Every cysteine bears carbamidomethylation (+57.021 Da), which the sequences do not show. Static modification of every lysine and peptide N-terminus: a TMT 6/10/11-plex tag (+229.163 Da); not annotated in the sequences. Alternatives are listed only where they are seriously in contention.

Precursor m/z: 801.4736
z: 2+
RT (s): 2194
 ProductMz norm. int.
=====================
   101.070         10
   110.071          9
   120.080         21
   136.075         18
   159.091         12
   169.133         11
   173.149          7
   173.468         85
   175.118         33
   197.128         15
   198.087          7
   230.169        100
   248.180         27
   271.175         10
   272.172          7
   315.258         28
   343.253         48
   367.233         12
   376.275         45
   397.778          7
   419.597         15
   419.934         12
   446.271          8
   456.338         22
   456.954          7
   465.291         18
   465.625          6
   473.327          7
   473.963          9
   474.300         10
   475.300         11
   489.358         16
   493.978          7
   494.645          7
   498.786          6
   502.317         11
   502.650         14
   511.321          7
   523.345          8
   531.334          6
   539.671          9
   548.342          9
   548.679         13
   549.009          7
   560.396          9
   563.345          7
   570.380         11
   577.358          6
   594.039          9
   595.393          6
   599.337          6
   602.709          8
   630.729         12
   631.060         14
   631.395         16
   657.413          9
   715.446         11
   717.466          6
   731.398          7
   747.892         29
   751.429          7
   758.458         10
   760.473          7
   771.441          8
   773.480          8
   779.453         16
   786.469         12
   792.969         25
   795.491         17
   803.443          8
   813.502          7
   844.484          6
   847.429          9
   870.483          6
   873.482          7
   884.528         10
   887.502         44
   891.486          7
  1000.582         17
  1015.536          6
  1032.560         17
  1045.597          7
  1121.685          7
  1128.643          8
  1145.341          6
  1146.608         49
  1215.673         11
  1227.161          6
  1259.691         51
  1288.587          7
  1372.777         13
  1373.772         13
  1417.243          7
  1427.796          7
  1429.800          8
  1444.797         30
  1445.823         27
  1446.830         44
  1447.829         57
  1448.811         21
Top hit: LINSTEIQSVLR
Confidence: 99%
Modifications: only the fixed ones
Elemental formula: C67[13C]4H125N18[15N]O22
Monoisotopic mass: 1600.9351 Da
Mass error: -1.5 ppm
Explained intensity: 33%
Cleavages seen: 10 of 11
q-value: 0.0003
Protein match: 60S ribosomal protein L4-like protein (CTHT_0061540, G0SFC3)
Protein's organism: Chaetomium thermophilum
Neutral mass: 1600.933 Da
Residues whose order the peaks leave open: V10-L11
Fragment assignments: y1 +R = 175.118, y4 +SVL = 474.300, y6 +IQ = 715.446, y7 +E = 844.484, y9 +ST = 1032.560, y10 +N = 1146.608, y11 +I = 1259.691, b1 +L = 343.253, b2 +I = 456.338, b3 +N = 570.380, b4 +S = 657.413, b5 +T = 758.458, b6 +E = 887.502, b7 +I = 1000.582, b8 +Q = 1128.643, b9 +S = 1215.673, y2-NH3 = 271.175, y9-NH3 = 1015.536, a1 = 315.258, immonium Q = 101.070, tag ion = 230.169

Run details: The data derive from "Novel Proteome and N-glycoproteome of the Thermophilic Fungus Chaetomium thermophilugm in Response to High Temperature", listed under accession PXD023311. The material is from Thermochaetoides thermophila. Sample details: strain: CGMCC 3.17990; material: mycelium; medium: CCM medium; time: 3 days growth; temperature: 30, 50 and 55 °C mixed in one TMT set; fraction: 17. Protease: trypsin. Instrument: Q Exactive Plus, HCD.